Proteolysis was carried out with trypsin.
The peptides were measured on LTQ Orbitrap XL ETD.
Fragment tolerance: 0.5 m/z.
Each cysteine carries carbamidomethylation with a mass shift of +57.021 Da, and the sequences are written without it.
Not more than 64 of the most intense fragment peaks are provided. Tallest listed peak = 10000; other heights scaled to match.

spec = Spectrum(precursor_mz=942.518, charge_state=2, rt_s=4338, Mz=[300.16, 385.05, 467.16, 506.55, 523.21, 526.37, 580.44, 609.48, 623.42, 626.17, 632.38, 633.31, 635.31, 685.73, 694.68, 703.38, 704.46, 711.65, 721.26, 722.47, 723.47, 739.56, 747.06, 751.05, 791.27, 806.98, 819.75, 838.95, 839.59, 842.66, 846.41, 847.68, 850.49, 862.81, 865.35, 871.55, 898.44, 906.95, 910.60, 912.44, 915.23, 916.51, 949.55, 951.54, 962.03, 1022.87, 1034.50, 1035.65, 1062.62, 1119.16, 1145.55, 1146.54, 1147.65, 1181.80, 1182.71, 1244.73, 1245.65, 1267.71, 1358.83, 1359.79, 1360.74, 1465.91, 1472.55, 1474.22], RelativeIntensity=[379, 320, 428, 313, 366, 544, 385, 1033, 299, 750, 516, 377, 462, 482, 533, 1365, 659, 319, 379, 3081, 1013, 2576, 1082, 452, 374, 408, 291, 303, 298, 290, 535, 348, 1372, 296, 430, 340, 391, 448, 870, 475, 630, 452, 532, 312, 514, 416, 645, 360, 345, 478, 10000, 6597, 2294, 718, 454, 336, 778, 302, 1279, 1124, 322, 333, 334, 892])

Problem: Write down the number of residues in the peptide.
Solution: Residue count: 17.

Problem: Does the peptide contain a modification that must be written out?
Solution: The answer is no.

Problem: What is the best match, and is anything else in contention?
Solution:
1. LGELLNVPVVFAPDCLK | 99%

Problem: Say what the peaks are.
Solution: 300.16 b_3, 526.37 b_5, 623.42 b_6-NH3, 632.38 y_5, 703.38 y_6, 704.46 y_6 iso1, 722.47 b_7-NH3, 723.47 b_7-NH3 iso1, 739.56 b_7, 850.49 y_7, 949.55 y_8, 1145.55 y_10, 1146.54 y_10 iso1, 1181.80 b_11, 1182.71 b_11 iso1, 1244.73 y_11, 1358.83 y_12, 1359.79 y_12 iso1

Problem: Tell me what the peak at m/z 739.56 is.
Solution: The annotation at m/z 739.56 is b_7, which stands for the first 7 residues (LGELLNV), charge 1+.

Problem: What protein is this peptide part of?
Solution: phosphoglycerate kinase (TCDM_01067, V5DS84), residues 28 to 44.

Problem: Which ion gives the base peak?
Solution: The identity of the m/z 1145.55 peak is y_10: the last 10 residues (PVVFAPDCLK), charge 1+.

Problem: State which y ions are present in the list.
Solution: y5, y6, y7, y8, y10, y11 and y12.